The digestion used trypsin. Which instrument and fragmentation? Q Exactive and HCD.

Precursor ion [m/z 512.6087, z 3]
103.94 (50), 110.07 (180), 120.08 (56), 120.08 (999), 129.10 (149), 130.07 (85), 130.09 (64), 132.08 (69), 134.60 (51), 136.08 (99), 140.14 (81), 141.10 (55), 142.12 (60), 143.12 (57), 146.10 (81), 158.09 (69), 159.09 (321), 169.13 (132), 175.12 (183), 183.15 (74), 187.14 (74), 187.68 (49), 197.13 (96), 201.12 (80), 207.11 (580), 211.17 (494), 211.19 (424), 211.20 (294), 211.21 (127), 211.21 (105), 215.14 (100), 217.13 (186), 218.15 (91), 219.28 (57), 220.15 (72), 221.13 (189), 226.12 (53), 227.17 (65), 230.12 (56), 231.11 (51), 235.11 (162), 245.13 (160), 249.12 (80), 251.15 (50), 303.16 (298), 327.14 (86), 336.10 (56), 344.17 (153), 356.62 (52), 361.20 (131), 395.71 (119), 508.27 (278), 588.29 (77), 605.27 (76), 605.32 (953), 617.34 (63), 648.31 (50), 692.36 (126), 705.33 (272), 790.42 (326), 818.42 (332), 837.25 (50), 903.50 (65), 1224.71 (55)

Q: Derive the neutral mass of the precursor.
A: Applying (m/z − 1.00728) × 3 yields 1534.804 Da.

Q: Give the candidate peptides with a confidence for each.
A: TFRNEGLLPFWR (prob. 0.99)

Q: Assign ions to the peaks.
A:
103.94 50 n/a
110.07 180 n/a
120.08 56 n/a
120.08 999 F immonium
129.10 149 n/a
130.07 85 n/a
130.09 64 n/a
132.08 69 n/a
134.60 51 n/a
136.08 99 n/a
140.14 81 n/a
141.10 55 n/a
142.12 60 n/a
143.12 57 n/a
146.10 81 n/a
158.09 69 y1-NH3
159.09 321 W immonium
169.13 132 n/a
175.12 183 y1
183.15 74 n/a
187.14 74 n/a
187.68 49 n/a
197.13 96 n/a
201.12 80 n/a
207.11 580 n/a
211.17 494 n/a
211.19 424 n/a
211.20 294 n/a
211.21 127 n/a
211.21 105 n/a
215.14 100 n/a
217.13 186 internal-PF-CO
218.15 91 n/a
219.28 57 n/a
220.15 72 n/a
221.13 189 a2
226.12 53 n/a
227.17 65 internal-LL
230.12 56 n/a
231.11 51 b2-H2O
235.11 162 n/a
245.13 160 internal-PF
249.12 80 b2
251.15 50 n/a
303.16 298 y4^2
327.14 86 n/a
336.10 56 n/a
344.17 153 y2-NH3
356.62 52 n/a
361.20 131 y2
395.71 119 n/a
508.27 278 y3
588.29 77 y4-NH3
605.27 76 n/a
605.32 953 y4
617.34 63 n/a
648.31 50 b5
692.36 126 n/a
705.33 272 b6
790.42 326 a7
818.42 332 b7
837.25 50 n/a
903.50 65 n/a
1224.71 55 n/a

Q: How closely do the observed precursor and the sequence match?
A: The deviation from the calculated m/z of 512.6088 is -0.1 ppm.

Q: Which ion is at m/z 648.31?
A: The ion at m/z 648.31 is b5, corresponding to the first 5 residues (TFRNE), charge 1+.